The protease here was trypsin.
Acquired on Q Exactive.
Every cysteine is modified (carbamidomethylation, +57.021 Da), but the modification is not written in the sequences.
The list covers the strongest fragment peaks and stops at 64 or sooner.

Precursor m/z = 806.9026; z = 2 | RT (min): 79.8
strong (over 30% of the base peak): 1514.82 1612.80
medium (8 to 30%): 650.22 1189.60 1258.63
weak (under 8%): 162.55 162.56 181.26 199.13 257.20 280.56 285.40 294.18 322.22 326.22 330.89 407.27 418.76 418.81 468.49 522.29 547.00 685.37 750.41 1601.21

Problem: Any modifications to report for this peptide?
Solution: Yes, modified as follows: phosphorylation on S3.

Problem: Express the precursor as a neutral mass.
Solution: 1611.791 Da, calculated as (m/z − 1.00728) × 2.

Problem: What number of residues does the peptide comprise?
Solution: 13 residues.

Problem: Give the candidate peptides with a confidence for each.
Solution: KKS[Phospho]PNEVVEDLFK, 99%

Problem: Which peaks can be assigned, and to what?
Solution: 257.20 = b2 | 294.18 = y2 | 326.22 = b3-H3PO4 | 407.27 = y3 | 522.29 = y4 | 750.41 = y6 | 1189.60 = y10 | 1258.63 = y11-H3PO4 | 1612.80 = prec

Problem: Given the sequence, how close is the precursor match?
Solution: -0.2 ppm, based on a calculated m/z of 806.9027.

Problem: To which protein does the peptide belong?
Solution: NSFL1 cofactor p47 (LOC113094687, A0A6P6P5T9, Carassius auratus), residues 109 to 121.

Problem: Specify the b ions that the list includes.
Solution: b2.

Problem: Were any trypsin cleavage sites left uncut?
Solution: 2 (after K1 and K2).